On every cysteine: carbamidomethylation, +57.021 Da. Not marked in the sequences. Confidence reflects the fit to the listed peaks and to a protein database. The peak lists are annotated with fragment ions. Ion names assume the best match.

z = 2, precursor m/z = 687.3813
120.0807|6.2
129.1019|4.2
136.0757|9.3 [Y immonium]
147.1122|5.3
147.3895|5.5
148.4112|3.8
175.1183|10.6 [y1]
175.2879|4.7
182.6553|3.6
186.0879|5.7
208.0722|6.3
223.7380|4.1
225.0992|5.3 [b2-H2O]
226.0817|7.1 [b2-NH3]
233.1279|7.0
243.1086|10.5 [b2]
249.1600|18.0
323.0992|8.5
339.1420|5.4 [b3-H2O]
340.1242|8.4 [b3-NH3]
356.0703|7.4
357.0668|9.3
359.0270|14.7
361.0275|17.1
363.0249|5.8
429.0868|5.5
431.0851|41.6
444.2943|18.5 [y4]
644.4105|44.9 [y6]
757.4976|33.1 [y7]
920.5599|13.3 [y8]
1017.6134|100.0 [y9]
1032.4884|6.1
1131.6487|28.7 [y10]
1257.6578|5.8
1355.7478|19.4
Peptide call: QNNPYLSLGIVR
P(correct): 0.99
Modified residues: none; Chemical formula: C61H100N18O18; Calculated monoisotopic mass: 1372.7463 Da; Error: +1.3 ppm; Bonds covered: 7 of 11; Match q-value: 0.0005; From protein: Uncharacterized protein LOC113507438 (LOC113507438, A0A7E5X100); Protein positions: 201-212; Species: Trichoplusia ni; Measured neutral mass: 1372.748 Da; Residues the ladder does not order: Q1-N2, S7-L8, G9-V11

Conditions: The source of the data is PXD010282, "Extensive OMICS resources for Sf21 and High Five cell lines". Species in the dataset: Spodoptera frugiperda and Trichoplusia ni. Digestion: trypsin. The peak lists were processed by MaxQuant, which moves fragments of known charge to their 1+ m/z.